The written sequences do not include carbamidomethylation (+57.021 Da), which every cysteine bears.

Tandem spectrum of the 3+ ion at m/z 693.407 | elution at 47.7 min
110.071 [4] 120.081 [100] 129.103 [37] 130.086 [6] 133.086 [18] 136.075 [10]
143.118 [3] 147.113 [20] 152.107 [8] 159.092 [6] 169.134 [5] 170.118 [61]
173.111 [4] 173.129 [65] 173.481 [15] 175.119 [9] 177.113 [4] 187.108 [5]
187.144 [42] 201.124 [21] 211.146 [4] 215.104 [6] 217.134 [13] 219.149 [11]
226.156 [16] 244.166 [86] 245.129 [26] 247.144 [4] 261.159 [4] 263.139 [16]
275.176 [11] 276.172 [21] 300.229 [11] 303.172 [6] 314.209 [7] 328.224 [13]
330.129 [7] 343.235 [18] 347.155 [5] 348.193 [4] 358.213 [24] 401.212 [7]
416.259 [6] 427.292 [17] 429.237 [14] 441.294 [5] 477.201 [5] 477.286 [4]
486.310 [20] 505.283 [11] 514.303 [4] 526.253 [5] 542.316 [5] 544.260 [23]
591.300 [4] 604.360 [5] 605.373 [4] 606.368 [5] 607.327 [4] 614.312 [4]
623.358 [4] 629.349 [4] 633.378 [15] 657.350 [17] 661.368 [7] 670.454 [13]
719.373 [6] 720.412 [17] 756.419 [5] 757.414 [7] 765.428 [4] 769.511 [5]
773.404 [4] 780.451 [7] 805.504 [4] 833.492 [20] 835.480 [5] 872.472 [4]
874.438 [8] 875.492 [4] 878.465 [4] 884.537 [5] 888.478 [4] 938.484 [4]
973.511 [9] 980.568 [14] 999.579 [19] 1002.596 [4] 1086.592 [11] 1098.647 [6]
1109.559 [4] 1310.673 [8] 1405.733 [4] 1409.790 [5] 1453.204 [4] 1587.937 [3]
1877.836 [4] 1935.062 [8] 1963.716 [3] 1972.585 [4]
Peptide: SIFKPFIFVDDVK(hib)LVPK
Confidence: 0.90
PTMs: hydroxyisobutyrylation on K13; Chemical formula: C103H160N20O25; Calculated mass: 2077.1864 Da; Bonds covered: 12 of 16; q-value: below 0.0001; From protein: Secernin-1 (Scrn1, Q9CZC8); Taxon: Mus musculus; Precursor neutral mass: 2077.199 Da; Order taken from the database: S1-I2, K4-F6, K13-L14
Annotation: 120.081 immonium F | 129.103 y1-H2O | 130.086 y1-NH3 | 147.113 y1 | 173.129 a2 | 201.124 b2 | 226.156 y2-H2O | 244.166 y2 | 330.129 int. VDD | 343.235 y3 | 348.193 b3 | 358.213 int. PFI | 427.292 int. VK(hib)L | 429.237 int. DVK(hib) | 477.201 int. FVDD | 486.310 int. IFKP | 505.283 int. PFIF | 542.316 int. DVK(hib)L | 544.260 int. DDVK(hib) | 623.358 y10++ | 670.454 y5 | 719.373 int. PFIFVD | 720.412 b6 | 769.511 y6 | 805.504 a7 | 833.492 b7 | 884.537 y7 | 980.568 b8 | 999.579 y8 | 1098.647 y9

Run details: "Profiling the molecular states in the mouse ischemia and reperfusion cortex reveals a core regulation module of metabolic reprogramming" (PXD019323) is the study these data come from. Species sampled: Mus musculus. The digestion used trypsin. Spectra were acquired by HCD fragmentation; the instrument was Q Exactive Plus.